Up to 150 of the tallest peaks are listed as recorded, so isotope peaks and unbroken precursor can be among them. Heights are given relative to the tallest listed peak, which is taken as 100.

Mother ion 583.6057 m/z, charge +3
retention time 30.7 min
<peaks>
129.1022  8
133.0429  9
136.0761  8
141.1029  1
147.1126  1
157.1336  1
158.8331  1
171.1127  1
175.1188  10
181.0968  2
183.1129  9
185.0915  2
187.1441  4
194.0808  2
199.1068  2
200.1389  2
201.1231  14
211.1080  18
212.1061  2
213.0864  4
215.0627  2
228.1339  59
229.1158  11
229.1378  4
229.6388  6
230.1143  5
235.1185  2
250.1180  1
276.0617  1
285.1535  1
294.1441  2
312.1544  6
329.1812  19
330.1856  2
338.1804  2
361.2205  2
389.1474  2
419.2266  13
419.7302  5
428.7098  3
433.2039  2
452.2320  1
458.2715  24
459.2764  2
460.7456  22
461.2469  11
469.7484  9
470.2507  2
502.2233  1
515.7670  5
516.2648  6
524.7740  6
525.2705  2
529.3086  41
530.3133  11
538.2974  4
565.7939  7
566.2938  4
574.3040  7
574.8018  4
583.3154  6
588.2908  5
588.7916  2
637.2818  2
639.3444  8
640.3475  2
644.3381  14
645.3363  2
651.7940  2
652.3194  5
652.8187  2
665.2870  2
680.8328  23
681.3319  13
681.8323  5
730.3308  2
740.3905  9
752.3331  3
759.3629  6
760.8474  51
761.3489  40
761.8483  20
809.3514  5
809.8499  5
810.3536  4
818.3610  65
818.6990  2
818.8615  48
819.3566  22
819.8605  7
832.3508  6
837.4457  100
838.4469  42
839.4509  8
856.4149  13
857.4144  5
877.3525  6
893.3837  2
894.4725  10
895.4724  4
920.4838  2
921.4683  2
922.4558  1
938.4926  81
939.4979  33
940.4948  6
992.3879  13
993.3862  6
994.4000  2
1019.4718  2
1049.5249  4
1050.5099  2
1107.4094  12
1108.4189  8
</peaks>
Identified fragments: immonium C(cam) = 133.0429; immonium Y = 136.0761; y1 = 175.1188; int PS = 185.0915; a2 = 201.1231; b2-H2O = 211.1080; int PD = 213.0864; b2 = 229.1158; y4 2+ = 229.6388; int DC(+57.02) = 276.0617; y3 = 361.2205; b3 = 389.1474; y8 2+ = 428.7098; y4 = 458.2715; y4 isotope = 459.2764; y5 = 529.3086; y5 isotope = 530.3133; y10 2+ = 588.2908; y10 2+ isotope = 588.7916; y6 = 644.3381; y6 isotope = 645.3363; y11 2+ = 652.3194; y11 2+ isotope = 652.8187; y12 2+ = 680.8328; y12 2+ isotope = 681.3319; y12 2+ 2nd isotope = 681.8323; b6 = 730.3308; y13-NH3 2+ = 752.3331; y7 = 759.3629; y13 2+ = 760.8474; y13 2+ isotope = 761.3489; y13 2+ 2nd isotope = 761.8483; y14-H2O 2+ = 809.3514; y14-NH3 2+ = 809.8499; y14-NH3 2+ isotope = 810.3536; y14 2+ = 818.3610; y14 2+ isotope = 818.8615; y14 2+ 2nd isotope = 819.3566; y14 2+ 3rd isotope = 819.8605; y8 = 856.4149; y8 isotope = 857.4144; b7 = 893.3837; y9 = 1019.4718
Match: IDC(+57.02)GQRYPDDAPSVR
Confidence: 0.99
Modifications: carbamidomethylation on C3; Calculated mass: 1747.7948 Da; Intensity explained: 46%; Cleavages seen: 13 of 14

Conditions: In terms of species, the sample is from Nasonia vitripennis. The digestion used trypsin. The spectra were recorded on Q Exactive HF.